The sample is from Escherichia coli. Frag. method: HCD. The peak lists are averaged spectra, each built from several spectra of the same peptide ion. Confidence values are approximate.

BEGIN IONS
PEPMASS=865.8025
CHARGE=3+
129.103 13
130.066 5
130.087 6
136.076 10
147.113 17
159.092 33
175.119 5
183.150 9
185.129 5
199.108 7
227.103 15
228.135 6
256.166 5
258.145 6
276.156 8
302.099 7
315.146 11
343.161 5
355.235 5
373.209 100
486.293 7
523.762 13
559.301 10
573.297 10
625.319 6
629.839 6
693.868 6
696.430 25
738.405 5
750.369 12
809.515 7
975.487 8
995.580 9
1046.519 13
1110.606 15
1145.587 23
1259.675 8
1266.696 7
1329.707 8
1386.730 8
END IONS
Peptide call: AGWLQGHPQAVLAGVDGELPLIPEK, high, 99%
Formula: C119H187N31O34 | Matched intensity: 87% | Bonds covered: 16 of 24 | Residues whose order the peaks leave open: A1-W3, L4-H7, P8-Q9, G17-E18, P20-L21
Marked peaks: y1-H2O+ 129.10; y1-NH3+ 130.09; y1+ 147.11; immonium W 159.09; internal-LA 185.13; internal-PE-CO 199.11; internal-PE 227.10; internal-AGV 228.14; y2-H2O+ 258.15; y2+ 276.16; internal-DGE 302.10; b3+ 315.15; internal-AGVD 343.16; internal-AVLA 355.24; y3+ 373.21; y4+ 486.29; b10++ 523.76; b11++ 573.30; b12++ 629.84; b14++ 693.87; y6+ 696.43; b7+ 750.37; y7+ 809.52; b9+ 975.49; y9+ 995.58; b10+ 1046.52; y10+ 1110.61; b11+ 1145.59; y12+ 1266.70; b13+ 1329.71; b14+ 1386.73